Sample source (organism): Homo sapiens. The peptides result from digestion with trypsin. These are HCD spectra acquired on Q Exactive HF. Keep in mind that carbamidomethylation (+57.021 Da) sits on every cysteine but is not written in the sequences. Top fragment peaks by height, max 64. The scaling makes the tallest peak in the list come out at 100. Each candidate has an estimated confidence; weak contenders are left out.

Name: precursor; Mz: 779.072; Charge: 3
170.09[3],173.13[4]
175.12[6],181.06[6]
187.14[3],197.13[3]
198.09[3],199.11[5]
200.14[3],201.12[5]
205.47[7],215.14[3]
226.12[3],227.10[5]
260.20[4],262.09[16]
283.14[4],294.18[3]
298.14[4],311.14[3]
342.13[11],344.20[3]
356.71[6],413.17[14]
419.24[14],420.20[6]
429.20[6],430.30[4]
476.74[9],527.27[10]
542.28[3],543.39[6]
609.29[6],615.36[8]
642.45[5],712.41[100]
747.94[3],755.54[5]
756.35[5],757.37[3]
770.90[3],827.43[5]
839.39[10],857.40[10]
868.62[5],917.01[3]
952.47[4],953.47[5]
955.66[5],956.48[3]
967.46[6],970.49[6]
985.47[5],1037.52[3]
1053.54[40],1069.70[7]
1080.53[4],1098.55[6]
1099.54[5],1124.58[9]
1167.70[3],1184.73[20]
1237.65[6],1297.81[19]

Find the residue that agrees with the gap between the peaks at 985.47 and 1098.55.
The spacing comes out at 113.08. That corresponds to leucine or isoleucine (L/I), residue mass 113.08.

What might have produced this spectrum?
1. GAPAEDPVFTILAPEDPPVPFR | 0.99

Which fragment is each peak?
y1: 175.12
y3: 419.24
y5: 615.36
y6: 712.41
y6^2: 356.71
y7: 827.43
y8: 956.48
y9: 1053.54
y9^2: 527.27
y10: 1124.58
y11: 1237.65
b3: 226.12
b10: 985.47
b11: 1098.55
b10-H2O: 967.46
b11-H2O: 1080.53
int(TI-CO): 187.14
int(PV): 197.13
int(PE-CO): 199.11
int(TI): 215.14
int(PE): 227.10
int(PPV): 294.18
int(PAE): 298.14
int(EDP): 342.13
int(PVF): 344.20
int(PAED): 413.17
int(PAEDPV): 609.29

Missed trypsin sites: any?
Missed sites: 0.

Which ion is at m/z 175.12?
Assignment for m/z 175.12: y1, i.e. the last residue (R), charge 1+.

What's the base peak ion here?
The ion y6 gives the peak at m/z 712.41; it corresponds to the last 6 residues (PPVPFR), charge 1+.